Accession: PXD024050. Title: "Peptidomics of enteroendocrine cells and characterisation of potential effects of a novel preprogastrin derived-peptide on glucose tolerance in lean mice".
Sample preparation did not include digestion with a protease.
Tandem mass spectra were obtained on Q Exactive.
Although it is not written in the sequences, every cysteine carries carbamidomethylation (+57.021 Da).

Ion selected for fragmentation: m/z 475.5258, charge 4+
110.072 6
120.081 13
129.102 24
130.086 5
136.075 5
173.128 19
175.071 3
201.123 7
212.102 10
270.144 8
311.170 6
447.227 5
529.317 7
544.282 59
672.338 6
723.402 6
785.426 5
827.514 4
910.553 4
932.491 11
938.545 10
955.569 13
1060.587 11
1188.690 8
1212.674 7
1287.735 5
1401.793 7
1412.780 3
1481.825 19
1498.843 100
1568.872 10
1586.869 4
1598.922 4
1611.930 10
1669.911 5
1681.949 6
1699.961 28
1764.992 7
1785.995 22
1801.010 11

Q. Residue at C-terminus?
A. Arginine, R.

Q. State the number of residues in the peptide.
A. The peptide has 17 residues.

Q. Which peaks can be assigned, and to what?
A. {"y4": 447.227, "y5 +P": 544.282, "y6 +Q": 672.338, "y7 +L": 785.426, "y8 +F": 932.491, "y9 +K": 1060.587, "y10 +K": 1188.690, "y12 +NV": 1401.793, "y13 +P": 1498.843, "y14 +L": 1611.930, "y16 +SS": 1785.995, "b2 +IS": 201.123, "y13-NH3": 1481.825, "b3-H2O": 270.144, "a2": 173.128, "internal SS": 175.071, "internal PN": 212.102, "internal PNV": 311.170, "imm(F)": 120.081}

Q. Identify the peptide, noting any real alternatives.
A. ISSLPNVKKFLQPGSQR (confidence 99%)

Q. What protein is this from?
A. Glutathione S-transferase A1 (Gsta1, P13745), residues 188 to 204; the same sequence is also encoded elsewhere (other genes: 1).

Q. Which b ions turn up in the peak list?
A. b2.